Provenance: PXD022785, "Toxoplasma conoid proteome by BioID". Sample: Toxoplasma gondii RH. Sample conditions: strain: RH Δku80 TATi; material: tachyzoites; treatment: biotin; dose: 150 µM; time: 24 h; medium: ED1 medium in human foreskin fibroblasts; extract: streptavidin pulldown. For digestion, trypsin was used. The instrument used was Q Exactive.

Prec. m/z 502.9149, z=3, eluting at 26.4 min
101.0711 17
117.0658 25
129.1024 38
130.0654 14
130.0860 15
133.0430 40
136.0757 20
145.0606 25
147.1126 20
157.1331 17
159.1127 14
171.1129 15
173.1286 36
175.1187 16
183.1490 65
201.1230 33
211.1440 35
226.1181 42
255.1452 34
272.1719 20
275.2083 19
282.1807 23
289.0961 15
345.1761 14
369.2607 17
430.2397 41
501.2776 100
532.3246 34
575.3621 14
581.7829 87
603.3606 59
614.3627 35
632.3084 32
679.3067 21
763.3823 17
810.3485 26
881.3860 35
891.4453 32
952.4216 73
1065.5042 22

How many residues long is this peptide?
A total of 14 residues.

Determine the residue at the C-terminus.
It is lysine (K).

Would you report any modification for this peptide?
Yes. On the peptide: carbamidomethylation on C10.

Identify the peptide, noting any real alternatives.
GSVTPLAAMC[Carbamidomethyl]DEKK, probability 99%

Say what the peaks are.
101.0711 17 n/a
117.0658 25 a2
129.1024 38 y1-H2O
130.0654 14 n/a
130.0860 15 y1-NH3
133.0430 40 immonium C(cam)
136.0757 20 n/a
145.0606 25 b2
147.1126 20 y1
157.1331 17 n/a
159.1127 14 n/a
171.1129 15 n/a
173.1286 36 n/a
175.1187 16 n/a
183.1490 65 n/a
201.1230 33 n/a
211.1440 35 n/a
226.1181 42 b3-H2O
255.1452 34 n/a
272.1719 20 n/a
275.2083 19 y2
282.1807 23 internal PLA
289.0961 15 n/a
345.1761 14 b4
369.2607 17 n/a
430.2397 41 n/a
501.2776 100 n/a
532.3246 34 n/a
575.3621 14 n/a
581.7829 87 y10++
603.3606 59 n/a
614.3627 35 n/a
632.3084 32 y11++
679.3067 21 y5
763.3823 17 n/a
810.3485 26 y6
881.3860 35 y7
891.4453 32 n/a
952.4216 73 y8
1065.5042 22 y9

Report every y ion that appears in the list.
y1, y2, y5, y6, y7, y8, y9, y10 and y11.

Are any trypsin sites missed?
1 (after K13).